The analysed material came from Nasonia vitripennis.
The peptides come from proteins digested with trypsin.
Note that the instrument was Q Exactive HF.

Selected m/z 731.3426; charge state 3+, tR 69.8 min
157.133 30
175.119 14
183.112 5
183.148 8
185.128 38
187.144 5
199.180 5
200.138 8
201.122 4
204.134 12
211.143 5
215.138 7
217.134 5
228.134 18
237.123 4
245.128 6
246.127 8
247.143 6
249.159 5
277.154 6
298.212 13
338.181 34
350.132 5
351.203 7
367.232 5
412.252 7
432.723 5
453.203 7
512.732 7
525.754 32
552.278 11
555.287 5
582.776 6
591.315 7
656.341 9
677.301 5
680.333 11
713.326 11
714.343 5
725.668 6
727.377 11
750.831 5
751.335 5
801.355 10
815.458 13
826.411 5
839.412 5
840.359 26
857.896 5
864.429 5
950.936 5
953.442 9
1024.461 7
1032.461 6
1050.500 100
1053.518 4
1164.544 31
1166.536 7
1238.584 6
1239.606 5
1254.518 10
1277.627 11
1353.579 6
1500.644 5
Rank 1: KYDALTFVDDC(cam)HATGFFGK (confidence 99%)
PTMs: carbamidomethylation on C11
Chemical formula: C100H142N24O30S
Cleavages seen: 15 of 18
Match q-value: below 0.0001
Protein's organism: Nasonia vitripennis
Order taken from the database: D3-A4, G15-F16, G18-K19
Matched peaks:
157.133 30 unassigned
175.119 14 unassigned
183.112 5 unassigned
183.148 8 unassigned
185.128 38 unassigned
187.144 5 unassigned
199.180 5 unassigned
200.138 8 unassigned
201.122 4 unassigned
204.134 12 y2
211.143 5 unassigned
215.138 7 unassigned
217.134 5 unassigned
228.134 18 unassigned
237.123 4 unassigned
245.128 6 unassigned
246.127 8 unassigned
247.143 6 unassigned
249.159 5 unassigned
277.154 6 unassigned
298.212 13 unassigned
338.181 34 unassigned
350.132 5 int. YDA
351.203 7 y3
367.232 5 unassigned
412.252 7 unassigned
432.723 5 y8^2+
453.203 7 unassigned
512.732 7 y9^2+
525.754 32 unassigned
552.278 11 unassigned
555.287 5 y5
582.776 6 unassigned
591.315 7 b5
656.341 9 y6
677.301 5 y12^2+
680.333 11 unassigned
713.326 11 unassigned
714.343 5 unassigned
725.668 6 prec-NH3^3+
727.377 11 y7
750.831 5 y13^2+
751.335 5 y13^2+ isotope
801.355 10 y14^2+
815.458 13 unassigned
826.411 5 unassigned
839.412 5 unassigned
840.359 26 unassigned
857.896 5 y15^2+
864.429 5 y8
950.936 5 y17^2+
953.442 9 unassigned
1024.461 7 y9
1032.461 6 y18^2+
1050.500 100 unassigned
1053.518 4 b9
1164.544 31 unassigned
1166.536 7 unassigned
1238.584 6 unassigned
1239.606 5 unassigned
1254.518 10 y11
1277.627 11 unassigned
1353.579 6 y12
1500.644 5 y13
Likely interfering peptide: AILNPLC(cam)QVDYR, 2+, precursor 731.38. Ions: y1 175.119, b2 185.128, b3 298.212, y2 338.181, b4 412.252, y4 552.278, y5 680.333, y8 1050.500, y9 1164.544, y10 1277.627